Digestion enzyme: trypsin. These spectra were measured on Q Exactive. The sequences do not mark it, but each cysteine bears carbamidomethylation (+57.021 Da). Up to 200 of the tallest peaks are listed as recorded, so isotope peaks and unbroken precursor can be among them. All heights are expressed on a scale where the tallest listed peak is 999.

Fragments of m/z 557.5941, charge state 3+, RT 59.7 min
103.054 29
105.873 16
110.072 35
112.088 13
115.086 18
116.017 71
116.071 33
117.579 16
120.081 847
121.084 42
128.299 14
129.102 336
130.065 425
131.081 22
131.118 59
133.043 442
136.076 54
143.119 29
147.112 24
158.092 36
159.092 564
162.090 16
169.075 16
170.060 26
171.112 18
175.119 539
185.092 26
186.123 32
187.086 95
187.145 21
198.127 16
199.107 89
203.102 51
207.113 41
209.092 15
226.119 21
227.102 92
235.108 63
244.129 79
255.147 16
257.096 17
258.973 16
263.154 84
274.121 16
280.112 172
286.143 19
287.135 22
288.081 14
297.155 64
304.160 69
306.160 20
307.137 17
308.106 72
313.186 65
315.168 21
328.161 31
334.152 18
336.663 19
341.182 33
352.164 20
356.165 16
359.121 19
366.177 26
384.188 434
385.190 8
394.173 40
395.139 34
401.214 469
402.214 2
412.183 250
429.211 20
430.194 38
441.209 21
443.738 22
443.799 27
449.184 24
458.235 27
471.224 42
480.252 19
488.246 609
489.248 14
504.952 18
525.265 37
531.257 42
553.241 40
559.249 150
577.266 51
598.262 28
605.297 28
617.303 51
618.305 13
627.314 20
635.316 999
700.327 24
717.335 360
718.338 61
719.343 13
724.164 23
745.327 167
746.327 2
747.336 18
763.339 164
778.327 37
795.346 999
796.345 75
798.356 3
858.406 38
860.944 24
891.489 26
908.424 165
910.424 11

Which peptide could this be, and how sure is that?
EGKDFWLCFSPER
Probability: 99%

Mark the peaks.
112.088 is immonium R-NH3, 120.081 is immonium F, 121.084 is immonium F 13C, 133.043 is immonium C(cam), 158.092 is y1-NH3, 159.092 is immonium W, 175.119 is y1, 185.092 is int(SP), 186.123 is int(GK), 199.107 is int(PE-CO), 207.113 is int(FS-CO), 209.092 is int(PE-H2O), 227.102 is int(PE), 235.108 is int(FS), 244.129 is int(KD), 274.121 is int(LC), 280.112 is int(CF-CO), 287.135 is y2-NH3, 297.155 is b3-H2O, 304.160 is y2, 308.106 is int(CF), 315.168 is b3, 384.188 is y3-NH3, 385.190 is y3-NH3 13C, 395.139 is int(CFS), 401.214 is y3, 402.214 is y3 13C, 412.183 is b4-H2O, 430.194 is b4, 449.184 is int(DFW), 471.224 is y4-NH3, 488.246 is y4, 489.248 is y4 13C, 559.249 is b5-H2O, 577.266 is b5, 617.303 is y5-H2O, 618.305 is y5-H2O 13C, 635.316 is y5, 745.327 is b6-H2O, 746.327 is b6-H2O 13C, 763.339 is b6, 778.327 is y6-NH3, 795.346 is y6, 796.345 is y6 13C, 858.406 is b7-H2O, 908.424 is y7

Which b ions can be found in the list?
b3, b4, b5 and b6.

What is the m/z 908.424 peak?
That's y7 at m/z 908.424, in other words the last 7 residues (LCFSPER), charge 1+.

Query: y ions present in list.
y1, y2, y3, y4, y5, y6 and y7.